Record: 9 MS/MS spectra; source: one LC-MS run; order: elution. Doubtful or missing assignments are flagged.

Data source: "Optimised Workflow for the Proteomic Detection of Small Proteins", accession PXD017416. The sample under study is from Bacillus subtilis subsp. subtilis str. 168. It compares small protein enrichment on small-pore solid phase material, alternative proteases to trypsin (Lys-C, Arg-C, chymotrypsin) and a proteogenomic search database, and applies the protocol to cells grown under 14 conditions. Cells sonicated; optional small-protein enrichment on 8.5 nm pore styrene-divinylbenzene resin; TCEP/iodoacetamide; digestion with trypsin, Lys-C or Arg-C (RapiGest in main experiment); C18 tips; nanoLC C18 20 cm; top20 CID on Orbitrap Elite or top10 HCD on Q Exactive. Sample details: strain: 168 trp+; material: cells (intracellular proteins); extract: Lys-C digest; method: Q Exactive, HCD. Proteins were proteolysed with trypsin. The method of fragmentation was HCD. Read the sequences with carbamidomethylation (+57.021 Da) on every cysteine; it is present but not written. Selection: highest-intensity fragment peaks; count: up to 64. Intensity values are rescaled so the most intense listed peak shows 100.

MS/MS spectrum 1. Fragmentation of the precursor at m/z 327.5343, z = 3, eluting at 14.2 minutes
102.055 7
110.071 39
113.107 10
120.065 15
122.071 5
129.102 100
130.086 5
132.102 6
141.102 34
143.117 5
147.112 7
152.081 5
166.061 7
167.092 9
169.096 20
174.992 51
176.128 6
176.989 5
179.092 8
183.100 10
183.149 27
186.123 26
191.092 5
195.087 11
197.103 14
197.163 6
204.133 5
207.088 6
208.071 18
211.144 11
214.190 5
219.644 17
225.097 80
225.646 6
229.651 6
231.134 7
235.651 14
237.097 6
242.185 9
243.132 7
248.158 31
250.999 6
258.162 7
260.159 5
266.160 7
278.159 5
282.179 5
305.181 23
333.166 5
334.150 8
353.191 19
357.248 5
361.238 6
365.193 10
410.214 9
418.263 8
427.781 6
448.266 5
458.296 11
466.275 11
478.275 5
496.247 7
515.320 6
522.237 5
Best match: SLKHGPTLK
Estimated probability: 60%
Ion assignments: 147.112 [y1] | 458.296 [y4] | 229.651 [y4^2] | 515.320 [y5] | 258.162 [y5^2] | 466.275 [b4] | 129.102 [y1-H2O] | 130.086 [y1-NH3] | 242.185 [y2-H2O] | 448.266 [b4-H2O] | 110.071 [imm(H)]

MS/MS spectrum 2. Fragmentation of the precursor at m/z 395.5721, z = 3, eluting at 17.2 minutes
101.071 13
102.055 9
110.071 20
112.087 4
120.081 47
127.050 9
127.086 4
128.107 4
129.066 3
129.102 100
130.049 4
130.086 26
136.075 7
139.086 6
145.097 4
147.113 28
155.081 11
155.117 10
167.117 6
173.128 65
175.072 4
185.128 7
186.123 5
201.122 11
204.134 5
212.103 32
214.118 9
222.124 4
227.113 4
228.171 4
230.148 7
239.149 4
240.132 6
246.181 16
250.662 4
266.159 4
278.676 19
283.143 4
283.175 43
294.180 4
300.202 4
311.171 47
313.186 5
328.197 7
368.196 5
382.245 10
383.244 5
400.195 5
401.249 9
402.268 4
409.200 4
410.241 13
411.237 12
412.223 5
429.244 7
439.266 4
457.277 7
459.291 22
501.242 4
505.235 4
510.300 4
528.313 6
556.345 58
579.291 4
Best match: TVKQATPGGVVK
Estimated probability: 99%
Calculated mass: 1183.6925 Da
Protein's organism: Bacillus subtilis
Ion assignments: 147.113 [y1] | 246.181 [y2] | 173.128 [y3^2] | 402.268 [y4] | 459.291 [y5] | 230.148 [y5^2] | 556.345 [y6] | 278.676 [y6^2] | 201.122 [b2] | 457.277 [b4] | 528.313 [b5] | 129.102 [y1-H2O] | 130.086 [y1-NH3] | 228.171 [y2-H2O] | 439.266 [b4-H2O] | 510.300 [b5-H2O] | 412.223 [b9-NH3^2] | 212.103 [internal-PGG] | 214.118 [internal-GGV] | 311.171 [internal-PGGV] | 313.186 [internal-GGVV] | 328.197 [internal-KQA] | 410.241 [internal-PGGVV] | 429.244 [internal-KQAT] | 101.071 [imm(Q)]

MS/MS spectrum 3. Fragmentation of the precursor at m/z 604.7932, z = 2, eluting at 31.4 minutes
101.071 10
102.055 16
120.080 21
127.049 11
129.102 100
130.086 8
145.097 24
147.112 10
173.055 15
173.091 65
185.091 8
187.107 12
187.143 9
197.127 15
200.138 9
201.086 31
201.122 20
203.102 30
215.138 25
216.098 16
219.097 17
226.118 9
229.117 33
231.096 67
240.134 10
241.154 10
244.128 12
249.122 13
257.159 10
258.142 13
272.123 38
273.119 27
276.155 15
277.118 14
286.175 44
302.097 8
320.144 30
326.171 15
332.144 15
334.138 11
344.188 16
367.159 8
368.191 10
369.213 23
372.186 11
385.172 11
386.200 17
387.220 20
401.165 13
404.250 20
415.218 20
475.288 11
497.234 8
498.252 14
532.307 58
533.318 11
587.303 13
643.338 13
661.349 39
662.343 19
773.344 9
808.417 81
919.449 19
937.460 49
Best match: GDVEFEGAKEK
Estimated probability: 99%
Calculated mass: 1207.5721 Da
Protein's organism: Bacillus subtilis
Ion assignments: 147.112 [y1] | 276.155 [y2] | 404.250 [y3] | 475.288 [y4] | 532.307 [y5] | 661.349 [y6] | 808.417 [y7] | 937.460 [y8] | 173.055 [b2] | 272.123 [b3] | 401.165 [b4] | 129.102 [y1-H2O] | 130.086 [y1-NH3] | 258.142 [y2-H2O] | 387.220 [y3-NH3] | 643.338 [y6-H2O] | 919.449 [y8-H2O] | 244.128 [a3] | 257.159 [internal-GAK] | 334.138 [internal-FEG] | 386.200 [internal-EGAK] | 102.055 [imm(E)] | 120.080 [imm(F)]

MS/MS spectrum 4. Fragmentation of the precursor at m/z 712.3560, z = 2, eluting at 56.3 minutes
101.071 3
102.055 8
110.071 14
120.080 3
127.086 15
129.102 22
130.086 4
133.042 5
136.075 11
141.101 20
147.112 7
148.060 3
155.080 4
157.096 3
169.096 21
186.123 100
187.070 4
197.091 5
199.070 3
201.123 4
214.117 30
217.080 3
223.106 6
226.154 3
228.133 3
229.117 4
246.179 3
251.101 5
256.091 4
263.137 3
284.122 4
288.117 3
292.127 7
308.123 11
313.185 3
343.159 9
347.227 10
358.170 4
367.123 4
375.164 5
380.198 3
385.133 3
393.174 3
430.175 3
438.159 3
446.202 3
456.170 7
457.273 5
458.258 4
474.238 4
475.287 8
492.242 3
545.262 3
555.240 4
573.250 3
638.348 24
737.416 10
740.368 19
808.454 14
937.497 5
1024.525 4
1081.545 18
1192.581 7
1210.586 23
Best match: NVEGSEAVYQTVK
Estimated probability: 99%
Calculated mass: 1422.6991 Da
Protein's organism: Bacillus subtilis
Ion assignments: 147.112 [y1] | 246.179 [y2] | 347.227 [y3] | 475.287 [y4] | 638.348 [y5] | 737.416 [y6] | 808.454 [y7] | 937.497 [y8] | 1024.525 [y9] | 1081.545 [y10] | 1210.586 [y11] | 214.117 [b2] | 343.159 [b3] | 129.102 [y1-H2O] | 130.086 [y1-NH3] | 457.273 [y4-H2O] | 458.258 [y4-NH3] | 1192.581 [y11-H2O] | 197.091 [b2-NH3] | 186.123 [a2] | 187.070 [internal-EG] | 199.070 [internal-SE-H2O] | 201.123 [internal-TV] | 217.080 [internal-SE] | 229.117 [internal-VE] | 263.137 [internal-VY] | 288.117 [internal-SEA] | 292.127 [internal-YQ] | 375.164 [internal-YQT-H2O] | 393.174 [internal-YQT] | 492.242 [internal-VYQT] | 101.071 [imm(Q)] | 102.055 [imm(E)] | 136.075 [imm(Y)]

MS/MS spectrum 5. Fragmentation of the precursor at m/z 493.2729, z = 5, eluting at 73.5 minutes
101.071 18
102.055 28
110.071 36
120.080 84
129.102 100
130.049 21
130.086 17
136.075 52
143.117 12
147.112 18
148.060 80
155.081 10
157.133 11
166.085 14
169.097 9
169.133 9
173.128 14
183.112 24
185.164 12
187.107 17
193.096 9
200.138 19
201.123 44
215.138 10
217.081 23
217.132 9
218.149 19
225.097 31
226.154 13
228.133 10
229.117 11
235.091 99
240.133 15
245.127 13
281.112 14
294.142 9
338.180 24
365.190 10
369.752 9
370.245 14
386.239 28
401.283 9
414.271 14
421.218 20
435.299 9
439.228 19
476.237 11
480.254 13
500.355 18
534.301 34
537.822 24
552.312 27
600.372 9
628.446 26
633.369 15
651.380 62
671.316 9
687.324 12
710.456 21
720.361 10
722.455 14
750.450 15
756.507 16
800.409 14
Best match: QVFQNEKALNDVLNHPKVPAAK with an M+2 precursor
Estimated probability: 70%
Other candidates: QVFQN[Deamidated]EKALNDVLNHPKVPAAK with an M+1 precursor (confidence 5%); QVFQNEKALN[Deamidated]DVLNHPKVPAAK with an M+1 precursor (confidence 5%)
Protein's organism: Bacillus subtilis
Ion assignments under the best match: 147.112 [y1] | 218.149 [y2] | 386.239 [y4] | 710.456 [y7] | 537.822 [y10^2] | 228.133 [b2] | 129.102 [y1-H2O] | 130.086 [y1-NH3] | 201.123 [y2-NH3] | 101.071 [a1] | 200.138 [a2] | 240.133 [internal-PAA] | 365.190 [internal-LNH] | 102.055 [imm(E)] | 110.071 [imm(H)] | 120.080 [imm(F)]

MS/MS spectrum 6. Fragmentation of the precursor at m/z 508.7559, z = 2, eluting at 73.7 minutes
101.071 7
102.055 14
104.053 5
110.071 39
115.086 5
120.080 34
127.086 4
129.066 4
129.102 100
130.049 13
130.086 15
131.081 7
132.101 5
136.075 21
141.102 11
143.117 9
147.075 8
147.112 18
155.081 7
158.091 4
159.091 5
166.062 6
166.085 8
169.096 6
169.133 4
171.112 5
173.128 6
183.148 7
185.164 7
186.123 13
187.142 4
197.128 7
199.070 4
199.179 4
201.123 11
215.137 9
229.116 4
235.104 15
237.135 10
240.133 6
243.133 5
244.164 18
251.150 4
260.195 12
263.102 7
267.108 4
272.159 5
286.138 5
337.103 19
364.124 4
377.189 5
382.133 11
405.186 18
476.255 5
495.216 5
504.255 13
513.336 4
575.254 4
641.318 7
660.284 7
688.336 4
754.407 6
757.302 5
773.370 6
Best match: DFLHEDLK
Estimated probability: 45%
Ion assignments: 147.112 [y1] | 260.195 [y2] | 504.255 [y4] | 641.318 [y5] | 754.407 [y6] | 263.102 [b2] | 757.302 [b6] | 129.102 [y1-H2O] | 130.086 [y1-NH3] | 235.104 [a2] | 364.124 [internal-HED-H2O] | 382.133 [internal-HED] | 495.216 [internal-LHED] | 102.055 [imm(E)] | 110.071 [imm(H)] | 120.080 [imm(F)]

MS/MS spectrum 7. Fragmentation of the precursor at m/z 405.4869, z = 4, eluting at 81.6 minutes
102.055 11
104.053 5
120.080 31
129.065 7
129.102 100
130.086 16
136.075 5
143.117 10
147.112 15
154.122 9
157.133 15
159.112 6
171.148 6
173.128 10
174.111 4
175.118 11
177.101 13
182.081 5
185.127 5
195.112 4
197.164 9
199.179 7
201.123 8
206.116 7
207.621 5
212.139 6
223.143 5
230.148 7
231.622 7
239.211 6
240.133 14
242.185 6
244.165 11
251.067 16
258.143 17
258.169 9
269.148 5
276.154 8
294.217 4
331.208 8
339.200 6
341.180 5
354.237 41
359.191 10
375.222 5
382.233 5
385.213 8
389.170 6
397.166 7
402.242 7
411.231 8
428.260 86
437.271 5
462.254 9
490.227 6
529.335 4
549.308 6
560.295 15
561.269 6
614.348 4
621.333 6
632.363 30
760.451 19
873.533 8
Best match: TKEMAAILKGLSVEK with an M+1 precursor
Estimated probability: 99%
Calculated mass: 1616.9171 Da
Protein's organism: Bacillus subtilis
Ion assignments: 147.112 [y1] | 276.154 [y2] | 375.222 [y3] | 462.254 [y4] | 632.363 [y6] | 760.451 [y7] | 873.533 [y8] | 437.271 [y8^2] | 529.335 [y10^2] | 230.148 [b2] | 359.191 [b3] | 490.227 [b4] | 561.269 [b5] | 129.102 [y1-H2O] | 130.086 [y1-NH3] | 258.143 [y2-H2O] | 614.348 [y6-H2O] | 212.139 [b2-H2O] | 341.180 [b3-H2O] | 102.055 [imm(E)] | 104.053 [imm(M)]

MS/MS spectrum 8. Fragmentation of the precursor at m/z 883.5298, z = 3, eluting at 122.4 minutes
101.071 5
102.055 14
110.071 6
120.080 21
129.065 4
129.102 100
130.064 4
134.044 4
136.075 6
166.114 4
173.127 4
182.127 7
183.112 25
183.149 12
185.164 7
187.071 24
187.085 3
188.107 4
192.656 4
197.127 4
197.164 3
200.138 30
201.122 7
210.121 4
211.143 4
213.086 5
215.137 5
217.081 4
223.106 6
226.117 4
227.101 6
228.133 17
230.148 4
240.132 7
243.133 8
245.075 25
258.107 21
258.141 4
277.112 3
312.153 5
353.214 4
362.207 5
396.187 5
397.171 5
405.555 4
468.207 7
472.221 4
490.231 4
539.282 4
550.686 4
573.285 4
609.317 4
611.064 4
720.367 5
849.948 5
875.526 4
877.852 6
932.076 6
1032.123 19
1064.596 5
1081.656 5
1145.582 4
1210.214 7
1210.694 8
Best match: QVGEAVSILNLTPRAASPIIEKVLK with an M+2 precursor
Estimated probability: 60%
Ion assignments: 875.526 [y16^2] | 932.076 [y17^2] | 1032.123 [y19^2] | 1081.656 [y20^2] | 1210.214 [y23^2] | 228.133 [b2] | 129.102 [y1-H2O] | 210.121 [b2-H2O] | 396.187 [b4-H2O] | 397.171 [b4-NH3] | 468.207 [b5-NH3] | 101.071 [a1] | 200.138 [a2] | 240.132 [internal-AVS-H2O] | 258.107 [internal-GEA] | 258.141 [internal-AVS] | 102.055 [imm(E)]

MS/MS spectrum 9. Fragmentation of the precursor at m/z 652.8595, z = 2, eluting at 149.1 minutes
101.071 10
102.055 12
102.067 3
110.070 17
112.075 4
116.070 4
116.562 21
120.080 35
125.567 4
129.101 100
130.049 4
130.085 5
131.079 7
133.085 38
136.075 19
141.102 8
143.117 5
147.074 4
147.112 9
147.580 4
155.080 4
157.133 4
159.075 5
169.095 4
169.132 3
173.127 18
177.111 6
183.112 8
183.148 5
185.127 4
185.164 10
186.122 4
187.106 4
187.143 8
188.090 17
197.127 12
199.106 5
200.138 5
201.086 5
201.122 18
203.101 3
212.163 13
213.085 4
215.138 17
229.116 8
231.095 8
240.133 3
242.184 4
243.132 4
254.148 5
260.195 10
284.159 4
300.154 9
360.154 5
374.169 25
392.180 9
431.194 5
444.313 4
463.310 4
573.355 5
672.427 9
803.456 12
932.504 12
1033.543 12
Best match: ASLTEMVEAILK
Estimated probability: 90%
Calculated mass: 1303.7057 Da
Protein's organism: Bacillus subtilis
Ion assignments: 147.112 [y1] | 260.195 [y2] | 444.313 [y4] | 573.355 [y5] | 672.427 [y6] | 803.456 [y7] | 932.504 [y8] | 1033.543 [y9] | 159.075 [b2] | 129.101 [y1-H2O] | 130.085 [y1-NH3] | 242.184 [y2-H2O] | 254.148 [b3-H2O] | 131.079 [a2] | 102.055 [imm(E)]